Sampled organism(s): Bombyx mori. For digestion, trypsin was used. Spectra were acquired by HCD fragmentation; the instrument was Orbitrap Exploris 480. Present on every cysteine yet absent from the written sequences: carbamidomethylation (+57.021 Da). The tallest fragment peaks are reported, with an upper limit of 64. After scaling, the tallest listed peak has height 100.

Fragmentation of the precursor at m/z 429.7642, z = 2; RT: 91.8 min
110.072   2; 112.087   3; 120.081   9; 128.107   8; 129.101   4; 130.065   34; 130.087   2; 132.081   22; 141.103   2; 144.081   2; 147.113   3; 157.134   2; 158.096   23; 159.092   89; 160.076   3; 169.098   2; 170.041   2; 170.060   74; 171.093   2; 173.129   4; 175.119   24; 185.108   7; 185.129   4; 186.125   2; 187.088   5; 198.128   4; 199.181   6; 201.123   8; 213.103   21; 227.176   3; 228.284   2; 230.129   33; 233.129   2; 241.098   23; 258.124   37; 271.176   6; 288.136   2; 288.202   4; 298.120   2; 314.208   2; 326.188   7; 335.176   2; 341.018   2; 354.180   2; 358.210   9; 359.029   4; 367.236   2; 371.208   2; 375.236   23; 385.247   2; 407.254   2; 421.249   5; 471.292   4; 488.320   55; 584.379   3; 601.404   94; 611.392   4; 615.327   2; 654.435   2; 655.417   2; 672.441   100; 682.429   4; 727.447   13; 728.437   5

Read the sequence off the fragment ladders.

Converting the precursor at m/z 429.7642 (2+) to neutral mass gives 857.514 Da.

y-ion series, C-terminus onward, starting at 19.018 (water plus a proton):
y1 175.119: +156.101 = R
y2 288.202: +113.083 = L/I
y3 375.236: +87.034 = S
y4 488.320: +113.084 = L/I
y5 601.404: +113.084 = L/I
y6 672.441: +71.037 = A
MH+ - last y ion: 186.08 = W

b series, N-terminal end first, starting from the mass of a proton (1.007):
b2 258.124: +257.117 = a gap that could be A + W, or E + Q
b3 371.208: +113.084 = L/I

The peptide WAIISLR is the match, with a theoretical mass of 857.512 Da. Note that the steps do not separate L from I.

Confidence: 99%
Explained peaks: {"112.087": "imm. R-NH3", "157.134": "internal AI-CO", "159.092": "imm. W", "173.129": "internal IS-CO", "175.119": "y1", "185.129": "internal AI", "199.181": "internal II-CO", "201.123": "internal IS", "227.176": "internal II", "230.129": "a2", "258.124": "b2", "271.176": "y2-NH3", "288.202": "y2", "314.208": "internal IIS", "358.210": "y3-NH3", "371.208": "b3", "375.236": "y3", "385.247": "internal AIIS", "421.249": "prec-NH3^2+", "471.292": "y4-NH3", "488.320": "y4", "584.379": "y5-NH3", "601.404": "y5", "654.435": "y6-H2O", "655.417": "y6-NH3", "672.441": "y6"}